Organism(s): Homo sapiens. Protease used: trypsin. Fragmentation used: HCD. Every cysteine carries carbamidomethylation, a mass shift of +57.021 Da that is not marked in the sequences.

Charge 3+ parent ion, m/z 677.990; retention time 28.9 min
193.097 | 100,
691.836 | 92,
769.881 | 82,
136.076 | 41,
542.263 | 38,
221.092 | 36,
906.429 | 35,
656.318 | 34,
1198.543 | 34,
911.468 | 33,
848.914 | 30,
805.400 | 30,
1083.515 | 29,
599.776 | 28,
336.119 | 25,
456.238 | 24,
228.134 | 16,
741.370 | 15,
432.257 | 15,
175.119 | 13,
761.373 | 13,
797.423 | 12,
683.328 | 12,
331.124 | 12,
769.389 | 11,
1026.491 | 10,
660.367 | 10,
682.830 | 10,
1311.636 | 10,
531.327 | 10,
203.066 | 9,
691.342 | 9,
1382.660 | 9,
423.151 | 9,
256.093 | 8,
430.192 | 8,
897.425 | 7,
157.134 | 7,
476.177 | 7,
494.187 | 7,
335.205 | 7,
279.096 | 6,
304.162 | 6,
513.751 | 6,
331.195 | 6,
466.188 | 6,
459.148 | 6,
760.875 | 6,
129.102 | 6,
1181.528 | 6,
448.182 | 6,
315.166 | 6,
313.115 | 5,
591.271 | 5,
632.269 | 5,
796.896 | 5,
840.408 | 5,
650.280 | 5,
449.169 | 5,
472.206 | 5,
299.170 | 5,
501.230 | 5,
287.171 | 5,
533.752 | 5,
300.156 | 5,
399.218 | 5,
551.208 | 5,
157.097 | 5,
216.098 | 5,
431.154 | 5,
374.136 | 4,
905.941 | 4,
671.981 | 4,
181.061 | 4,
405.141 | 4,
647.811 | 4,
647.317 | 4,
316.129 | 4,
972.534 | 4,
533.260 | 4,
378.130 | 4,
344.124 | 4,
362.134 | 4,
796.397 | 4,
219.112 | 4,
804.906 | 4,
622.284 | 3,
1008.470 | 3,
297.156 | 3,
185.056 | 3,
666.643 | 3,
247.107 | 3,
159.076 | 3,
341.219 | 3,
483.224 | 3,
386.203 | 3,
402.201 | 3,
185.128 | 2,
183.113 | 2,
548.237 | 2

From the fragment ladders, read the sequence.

Neutral mass 2030.948 Da (precursor m/z 677.990, 3+).

The y ions, taken from the C-terminus, build up from water plus a proton (19.018):
y1 175.119: +156.101 = R
y2 304.162: +129.043 = E
y3 432.257: +128.095 = K
y4 531.327: +99.070 = V
y5 660.367: +129.040 = E
y6 797.423: +137.056 = H
y7 911.468: +114.045 = N
y8 1026.491: +115.023 = maybe D
y9 1083.515: +57.024 = G
y10 1198.543: +115.028 = D
y11 1311.636: +113.093 = L/I
y12 1382.660: +71.024 = A
MH+ minus the last y ion: 649.30 = a gap (residues unknown)

b ions in order from the N-terminus, measured from a proton (1.007):
b2 221.092: +220.085 = a gap that fits G + Y (order open)
b3 336.119: +115.027 = D
b4 423.151: +87.032 = S
b5 494.187: +71.036 = A
b6 551.208: +57.021 = G
b7 650.280: +99.072 = V

Combined: [220.085 Da]DSAGVALDG[115.023 Da]NHEVKER. These steps give only the mass of each gap. L = Leu or Ile.

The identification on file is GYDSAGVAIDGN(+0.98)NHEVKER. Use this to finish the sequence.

- GY: calculated 220.085, observed 220.085
- N(+0.98): calculated 115.027, observed 115.023
Peptide mass: 2030.929 Da (calculated).

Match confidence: probable
Annotated peaks: a2+ = 193.097 | y12++ = 691.836 | y14++ = 769.881 | imm(Y) = 136.076 | y9++ = 542.263 | b2+ = 221.092 | y17++ = 906.429 | y11++ = 656.318 | y10+ = 1198.543 | y7+ = 911.468 | y16++ = 848.914 | y15++ = 805.400 | y9+ = 1083.515 | y10++ = 599.776 | b3+ = 336.119 | y7++ = 456.238 | AGV internal = 228.134 | y13++ = 741.370 | y3+ = 432.257 | y1+ = 175.119 | y14-NH3++ = 761.373 | y6+ = 797.423 | y12-NH3++ = 683.328 | DSAG internal = 331.124 | y8+ = 1026.491 | y5+ = 660.367 | y12-H2O++ = 682.830 | y11+ = 1311.636 | y4+ = 531.327 | DS internal = 203.066 | y12+ = 1382.660 | b4+ = 423.151 | y17-H2O++ = 897.425 | AI-CO internal = 157.134 | b5-H2O+ = 476.177 | b5+ = 494.187 | YD internal = 279.096 | y2+ = 304.162 | y8++ = 513.751 | y14-H2O++ = 760.875 | GV-CO internal = 129.102 | y10-NH3+ = 1181.528 | SAGV internal = 315.166 | b7-H2O+ = 632.269 | y15-H2O++ 13C = 796.896 | y16-NH3++ = 840.408 | b7+ = 650.280 | AGVA internal = 299.170 | y9-NH3++ = 533.752 | AID internal = 300.156 | y6++ = 399.218 | b6+ = 551.208 | GV internal = 157.097 | SAG internal = 216.098 | precursor-H2O+++ = 671.981 | b4-H2O+ = 405.141 | y11-H2O++ = 647.317 | y9-H2O++ = 533.260 | y15-H2O++ = 796.397 | a7+ = 622.284 | DS-H2O internal = 185.056 | SA internal = 159.076 | GVAI internal = 341.219 | AI internal = 185.128